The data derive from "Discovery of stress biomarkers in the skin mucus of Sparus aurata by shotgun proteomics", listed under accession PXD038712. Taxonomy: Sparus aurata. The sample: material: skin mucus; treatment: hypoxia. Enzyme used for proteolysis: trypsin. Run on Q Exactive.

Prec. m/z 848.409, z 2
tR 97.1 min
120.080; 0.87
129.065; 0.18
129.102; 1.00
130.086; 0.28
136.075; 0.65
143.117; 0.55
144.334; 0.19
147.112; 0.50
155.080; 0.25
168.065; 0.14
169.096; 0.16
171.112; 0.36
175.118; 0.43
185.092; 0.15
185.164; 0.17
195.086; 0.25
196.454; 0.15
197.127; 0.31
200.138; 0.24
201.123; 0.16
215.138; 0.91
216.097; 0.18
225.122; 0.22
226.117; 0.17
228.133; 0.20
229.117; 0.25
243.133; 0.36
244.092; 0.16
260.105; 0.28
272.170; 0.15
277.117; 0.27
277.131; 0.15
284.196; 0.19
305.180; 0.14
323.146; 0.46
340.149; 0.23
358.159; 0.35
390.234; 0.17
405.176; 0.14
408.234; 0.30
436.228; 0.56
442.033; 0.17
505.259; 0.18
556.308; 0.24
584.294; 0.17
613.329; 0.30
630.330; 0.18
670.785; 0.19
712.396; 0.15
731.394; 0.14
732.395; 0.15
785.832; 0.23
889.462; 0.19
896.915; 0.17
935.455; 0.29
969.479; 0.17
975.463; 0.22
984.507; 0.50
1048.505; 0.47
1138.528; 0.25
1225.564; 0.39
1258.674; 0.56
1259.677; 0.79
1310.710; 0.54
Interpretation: ELDLSYNDLQDSGVK
P(correct): 90%
Not ruled out: ELDLSDNYLQDSGVK (5%)
Different peptides fit this precursor.
Modified residues: none
Calculated monoisotopic mass: 1694.7999 Da
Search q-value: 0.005
Marked peaks (first sequence): 129.10 is y1-H2O, 130.09 is y1-NH3, 136.08 is Y immonium, 147.11 is y1, 215.14 is a2, 225.12 is b2-H2O, 243.13 is b2, 340.15 is b3-H2O, 358.16 is b3, 390.23 is y4, 505.26 is y5, 975.46 is y9, 1138.53 is y10, 1225.56 is y11
Another precursor seems to contribute: GLLESQGLSEHFNGKPAEEPENHASPLSEASK [z=4] - 171.11 is b2, 284.20 is b3, 305.18 is y3, 731.39 is y7, 889.46 is y9